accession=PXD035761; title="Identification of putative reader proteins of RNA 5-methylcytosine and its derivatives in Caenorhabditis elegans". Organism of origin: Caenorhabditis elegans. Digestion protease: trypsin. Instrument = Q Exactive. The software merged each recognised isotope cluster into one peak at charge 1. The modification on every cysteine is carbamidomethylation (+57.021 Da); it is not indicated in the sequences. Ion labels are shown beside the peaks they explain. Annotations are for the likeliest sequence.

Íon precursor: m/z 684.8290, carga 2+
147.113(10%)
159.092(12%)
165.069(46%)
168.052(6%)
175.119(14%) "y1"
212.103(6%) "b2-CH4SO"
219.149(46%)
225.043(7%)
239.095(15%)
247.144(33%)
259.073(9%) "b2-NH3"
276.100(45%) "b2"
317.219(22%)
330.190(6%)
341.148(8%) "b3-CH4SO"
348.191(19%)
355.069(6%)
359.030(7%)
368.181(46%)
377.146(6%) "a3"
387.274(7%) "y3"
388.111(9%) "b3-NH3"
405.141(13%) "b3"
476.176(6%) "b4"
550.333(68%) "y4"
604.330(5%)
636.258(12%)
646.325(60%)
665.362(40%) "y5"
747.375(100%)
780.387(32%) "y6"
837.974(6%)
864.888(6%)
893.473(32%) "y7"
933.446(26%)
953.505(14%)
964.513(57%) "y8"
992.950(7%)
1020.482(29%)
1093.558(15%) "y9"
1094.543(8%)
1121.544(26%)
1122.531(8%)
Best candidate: M[+15.9949]QEALDN[+0.9840]YVIR (99%)
Modified residues: oxidation on M1 and deamidation on N7; Backbone bonds with an ion: 8 of 10; Source protein: Propionyl-CoA carboxylase alpha chain, mitochondrial (pcca-1, Q19842); Protein's organism: Caenorhabditis elegans; Observed mass: 1367.643 Da; Order taken from the database: M1-Q2, V9-I10